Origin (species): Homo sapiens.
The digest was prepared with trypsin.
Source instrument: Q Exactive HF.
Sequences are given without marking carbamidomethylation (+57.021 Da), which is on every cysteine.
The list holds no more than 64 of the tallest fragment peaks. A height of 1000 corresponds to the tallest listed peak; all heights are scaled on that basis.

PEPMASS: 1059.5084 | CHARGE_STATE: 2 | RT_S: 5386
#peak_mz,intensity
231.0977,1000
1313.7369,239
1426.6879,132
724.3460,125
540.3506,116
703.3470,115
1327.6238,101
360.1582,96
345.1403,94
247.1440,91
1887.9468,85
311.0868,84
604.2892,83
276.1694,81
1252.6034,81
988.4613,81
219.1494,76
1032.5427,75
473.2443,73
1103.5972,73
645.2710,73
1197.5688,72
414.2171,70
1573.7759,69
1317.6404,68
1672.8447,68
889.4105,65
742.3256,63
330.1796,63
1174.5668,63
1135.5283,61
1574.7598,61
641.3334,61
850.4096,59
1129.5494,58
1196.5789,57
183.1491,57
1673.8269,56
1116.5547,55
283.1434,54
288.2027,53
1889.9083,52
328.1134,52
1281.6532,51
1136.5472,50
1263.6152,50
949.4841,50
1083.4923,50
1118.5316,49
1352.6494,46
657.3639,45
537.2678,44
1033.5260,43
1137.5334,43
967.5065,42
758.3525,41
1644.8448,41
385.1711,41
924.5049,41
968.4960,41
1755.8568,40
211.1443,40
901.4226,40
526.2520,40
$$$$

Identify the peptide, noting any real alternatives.
#1 YFKPGMPFDLMVFVTNPD 0.99

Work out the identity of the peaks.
[(231.0977, "y2+"), (1426.6879, "b12+"), (724.3460, "b6+"), (703.3470, "int(PFDLMV)"), (1327.6238, "b11+"), (360.1582, "int(PFD)"), (345.1403, "y3+"), (1887.9468, "b16+"), (645.2710, "int(PGMPFD)"), (414.2171, "int(KPGM)"), (1573.7759, "b13+"), (1672.8447, "b14+"), (1196.5789, "b10+"), (283.1434, "a2+"), (328.1134, "y3-NH3+"), (1083.4923, "b9+"), (1755.8568, "b15-H2O+")]

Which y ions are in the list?
y2 and y3.